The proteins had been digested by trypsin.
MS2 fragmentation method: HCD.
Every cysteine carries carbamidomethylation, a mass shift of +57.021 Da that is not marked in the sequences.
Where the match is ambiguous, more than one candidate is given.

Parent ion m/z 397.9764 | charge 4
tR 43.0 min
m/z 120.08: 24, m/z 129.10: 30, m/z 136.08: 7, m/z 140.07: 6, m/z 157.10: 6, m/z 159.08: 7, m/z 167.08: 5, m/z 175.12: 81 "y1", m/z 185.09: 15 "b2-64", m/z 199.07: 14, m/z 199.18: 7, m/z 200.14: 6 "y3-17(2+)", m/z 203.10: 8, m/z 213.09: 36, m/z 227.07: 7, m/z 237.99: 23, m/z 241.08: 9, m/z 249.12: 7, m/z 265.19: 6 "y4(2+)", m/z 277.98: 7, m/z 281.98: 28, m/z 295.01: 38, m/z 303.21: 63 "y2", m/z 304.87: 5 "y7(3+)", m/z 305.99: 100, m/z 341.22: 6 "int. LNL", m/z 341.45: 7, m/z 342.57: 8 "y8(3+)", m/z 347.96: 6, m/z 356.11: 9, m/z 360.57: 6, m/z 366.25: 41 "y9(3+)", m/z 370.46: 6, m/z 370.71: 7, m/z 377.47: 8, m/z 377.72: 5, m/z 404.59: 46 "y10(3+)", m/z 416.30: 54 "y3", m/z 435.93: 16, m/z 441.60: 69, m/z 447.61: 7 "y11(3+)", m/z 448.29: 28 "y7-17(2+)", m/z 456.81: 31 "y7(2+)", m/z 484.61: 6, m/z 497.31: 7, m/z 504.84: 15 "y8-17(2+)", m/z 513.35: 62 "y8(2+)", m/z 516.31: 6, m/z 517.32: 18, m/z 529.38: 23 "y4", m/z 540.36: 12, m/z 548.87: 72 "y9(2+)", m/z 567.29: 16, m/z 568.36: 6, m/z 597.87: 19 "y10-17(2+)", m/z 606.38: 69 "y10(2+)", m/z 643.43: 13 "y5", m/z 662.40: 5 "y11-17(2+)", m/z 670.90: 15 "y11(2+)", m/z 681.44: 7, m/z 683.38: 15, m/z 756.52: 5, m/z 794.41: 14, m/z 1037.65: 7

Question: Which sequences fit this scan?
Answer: {"M[Oxidation]TEDALRLNLLKR": "high, 99%"}